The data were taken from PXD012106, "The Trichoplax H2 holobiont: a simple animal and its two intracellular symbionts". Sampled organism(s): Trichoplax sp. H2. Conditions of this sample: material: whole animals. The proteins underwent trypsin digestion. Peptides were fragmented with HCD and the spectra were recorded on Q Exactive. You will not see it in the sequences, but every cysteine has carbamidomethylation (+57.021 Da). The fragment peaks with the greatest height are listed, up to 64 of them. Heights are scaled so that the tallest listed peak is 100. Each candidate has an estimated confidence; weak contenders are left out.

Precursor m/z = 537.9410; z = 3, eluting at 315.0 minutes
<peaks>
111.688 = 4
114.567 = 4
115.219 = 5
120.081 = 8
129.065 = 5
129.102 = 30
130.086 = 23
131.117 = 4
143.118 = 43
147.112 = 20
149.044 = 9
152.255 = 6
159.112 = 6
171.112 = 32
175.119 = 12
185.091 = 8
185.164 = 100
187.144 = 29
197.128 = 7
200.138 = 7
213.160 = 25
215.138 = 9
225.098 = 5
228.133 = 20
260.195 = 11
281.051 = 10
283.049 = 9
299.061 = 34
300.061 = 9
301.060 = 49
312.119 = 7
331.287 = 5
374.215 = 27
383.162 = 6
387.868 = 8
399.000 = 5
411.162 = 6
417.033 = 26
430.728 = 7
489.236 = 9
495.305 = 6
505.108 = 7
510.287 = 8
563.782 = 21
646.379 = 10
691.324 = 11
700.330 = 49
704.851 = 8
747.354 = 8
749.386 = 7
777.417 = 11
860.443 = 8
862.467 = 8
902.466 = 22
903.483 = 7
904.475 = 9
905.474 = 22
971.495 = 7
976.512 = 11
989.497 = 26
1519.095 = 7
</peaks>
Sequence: VIGTDHSATQLDQAR
Assignment confidence: 99%
Competing matches: -
Formula: C66H110N22O25
Error: -0.0 ppm
Share of listed intensity explained: 34%
Bond coverage: 7 of 14
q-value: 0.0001
Source protein: Methyltransferase type 11 domain-containing protein (TRIADDRAFT_60934, B3S9J8)
Stretches of unproven order: V1-I2, G3-D5, A8-L11, Q13-A14
Interpreted peaks: {"185.164": "a2", "700.330": "y13++", "374.215": "y3", "989.497": "y9", "213.160": "b2", "902.466": "y8", "563.782": "y10++", "175.119": "y1", "691.324": "y13-H2O++", "489.236": "y4", "971.495": "y9-H2O", "411.162": "internal GTDH"}